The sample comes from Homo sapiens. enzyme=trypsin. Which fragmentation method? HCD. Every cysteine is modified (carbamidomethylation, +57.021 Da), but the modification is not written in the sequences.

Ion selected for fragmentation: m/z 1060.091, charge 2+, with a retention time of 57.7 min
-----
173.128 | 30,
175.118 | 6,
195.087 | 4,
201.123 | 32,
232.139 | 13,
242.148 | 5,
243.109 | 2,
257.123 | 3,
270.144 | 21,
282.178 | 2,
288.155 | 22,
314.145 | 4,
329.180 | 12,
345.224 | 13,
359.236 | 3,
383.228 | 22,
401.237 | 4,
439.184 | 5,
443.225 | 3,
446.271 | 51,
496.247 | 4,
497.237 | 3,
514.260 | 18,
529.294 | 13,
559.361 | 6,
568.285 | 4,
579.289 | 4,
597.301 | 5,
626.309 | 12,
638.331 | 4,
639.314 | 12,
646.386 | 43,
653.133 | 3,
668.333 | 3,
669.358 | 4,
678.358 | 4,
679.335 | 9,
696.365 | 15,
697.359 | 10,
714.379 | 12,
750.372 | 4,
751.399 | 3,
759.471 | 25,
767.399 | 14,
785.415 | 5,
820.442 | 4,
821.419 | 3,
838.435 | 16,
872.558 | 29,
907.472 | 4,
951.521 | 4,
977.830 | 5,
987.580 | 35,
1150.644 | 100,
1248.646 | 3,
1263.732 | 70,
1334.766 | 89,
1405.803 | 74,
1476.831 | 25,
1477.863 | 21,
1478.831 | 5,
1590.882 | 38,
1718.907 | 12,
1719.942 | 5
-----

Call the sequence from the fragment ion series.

Precursor neutral mass is 2118.167 Da (m/z 1060.091, charge state 2+).

y series (read from the C-terminus; start 19.018, water plus a proton):
y1 175.118: +156.100 = R
y2 232.139: +57.021 = G
y3 345.224: +113.085 = L/I
y4 446.271: +101.047 = T
y5 559.361: +113.090 = L/I
y6 646.386: +87.025 = S
y7 759.471: +113.085 = L/I
y8 872.558: +113.087 = L/I
y9 987.580: +115.022 = D
y10 1150.644: +163.064 = Y
y11 1263.732: +113.088 = L/I
y12 1334.766: +71.034 = A
y13 1405.803: +71.037 = A
y14 1476.831: +71.028 = A
y15 1590.882: +114.051 = N
The gap from the last y ion to the whole peptide (MH+) is 528.29, which corresponds to a stretch that the mass alone does not identify

In the b series, reading runs from the N-terminus and begins at a proton (1.007):
b2 201.123: +200.116 = a gap, perhaps L/I + S, or T + V
b3 288.155: +87.032 = S
b4 401.237: +113.082 = L/I
b5 529.294: +128.057 = Q
b7 714.379: +185.085 = a gap, perhaps A + N, or G + Q
b8 785.415: +71.036 = A

These steps get as far as [gap 200.116]SLQNAAALYDLLSLTLGR, leaving the gaps open. Read L as L or I.

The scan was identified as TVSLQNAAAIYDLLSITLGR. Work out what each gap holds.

200.116 = TV (calculated 200.116)
Total: 2118.168 Da calculated, 2118.167 Da from the precursor.

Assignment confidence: almost certain
Peak annotations:
* 173.13 = a2
* 175.12 = y1
* 201.12 = b2
* 232.14 = y2
* 242.15 = LQ internal
* 243.11 = QN internal
* 257.12 = NAA internal
* 270.14 = b3-H2O
* 288.16 = b3
* 314.15 = QNA internal
* 329.18 = SLQ internal
* 345.22 = y3
* 383.23 = b4-H2O
* 401.24 = b4
* 443.23 = SLQN internal
* 446.27 = y4
* 529.29 = b5
* 559.36 = y5
* 626.31 = b6-NH3
* 646.39 = y6
* 696.37 = b7-H2O
* 714.38 = b7
* 759.47 = y7
* 767.40 = b8-H2O
* 785.42 = b8
* 838.44 = b9-H2O
* 872.56 = y8
* 951.52 = b10-H2O
* 987.58 = y9
* 1150.64 = y10
* 1263.73 = y11
* 1334.77 = y12
* 1405.80 = y13
* 1476.83 = y14
* 1590.88 = y15